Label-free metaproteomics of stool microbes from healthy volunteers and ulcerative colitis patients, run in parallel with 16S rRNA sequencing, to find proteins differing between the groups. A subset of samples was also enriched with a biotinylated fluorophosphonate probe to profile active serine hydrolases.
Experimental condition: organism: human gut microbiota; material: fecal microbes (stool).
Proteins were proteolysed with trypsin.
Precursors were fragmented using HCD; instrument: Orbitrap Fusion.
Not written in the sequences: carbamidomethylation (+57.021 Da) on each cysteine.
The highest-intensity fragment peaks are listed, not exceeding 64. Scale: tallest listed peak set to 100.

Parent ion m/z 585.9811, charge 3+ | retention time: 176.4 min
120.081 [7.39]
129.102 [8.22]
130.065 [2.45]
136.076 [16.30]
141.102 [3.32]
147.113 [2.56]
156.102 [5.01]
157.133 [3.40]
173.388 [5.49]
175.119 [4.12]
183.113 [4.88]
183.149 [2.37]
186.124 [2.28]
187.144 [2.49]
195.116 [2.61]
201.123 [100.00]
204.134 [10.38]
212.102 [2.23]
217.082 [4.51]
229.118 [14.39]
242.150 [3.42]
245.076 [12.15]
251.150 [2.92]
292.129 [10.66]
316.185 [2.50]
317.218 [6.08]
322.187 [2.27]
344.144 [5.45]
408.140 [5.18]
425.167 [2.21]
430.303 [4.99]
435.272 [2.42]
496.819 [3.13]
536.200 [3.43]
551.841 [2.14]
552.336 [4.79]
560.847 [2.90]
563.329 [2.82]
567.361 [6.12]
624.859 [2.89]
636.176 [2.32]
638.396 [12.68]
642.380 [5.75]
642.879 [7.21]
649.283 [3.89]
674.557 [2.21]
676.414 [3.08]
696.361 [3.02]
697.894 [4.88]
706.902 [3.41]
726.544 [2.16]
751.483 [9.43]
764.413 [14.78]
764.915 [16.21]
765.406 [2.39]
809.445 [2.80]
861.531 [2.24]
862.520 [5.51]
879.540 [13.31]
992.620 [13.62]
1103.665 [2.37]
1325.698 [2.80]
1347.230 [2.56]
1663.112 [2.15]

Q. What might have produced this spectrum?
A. DIDEYQLQIAHLLGK (99%)

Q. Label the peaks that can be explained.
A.
ion	m/z
y1	147.11
y2	204.13
y3	317.22
y4	430.30
y5	567.36
y6	638.40
y7	751.48
y8	879.54
y9	992.62
y9(2+)	496.82
y10(2+)	560.85
y11(2+)	642.38
y12(2+)	706.90
y13(2+)	764.41
b2	229.12
b3	344.14
y1-18	129.10
y2-18	186.12
y8-17	862.52
y10-17	1103.67
y10-17(2+)	552.34
y12-18(2+)	697.89
a2	201.12
int DE-28	217.08
int QL	242.15
int DE	245.08
int HL	251.15
int YQ	292.13
int IAH	322.19
int DEY	408.14
int IAHL	435.27
int DEYQ	536.20
imm. Y	136.08
y11(2+) iso1	642.88
y13(2+) iso1	764.92

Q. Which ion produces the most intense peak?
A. That peak, m/z 201.123, is a2: the first 2 residues (DI), charge 1+, minus CO.

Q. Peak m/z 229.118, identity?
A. The m/z 229.118 peak is b2, meaning the first 2 residues (DI), charge 1+.

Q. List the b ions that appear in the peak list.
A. b2 and b3.

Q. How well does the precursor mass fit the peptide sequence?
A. Calc. m/z 585.9807, error +0.7 ppm.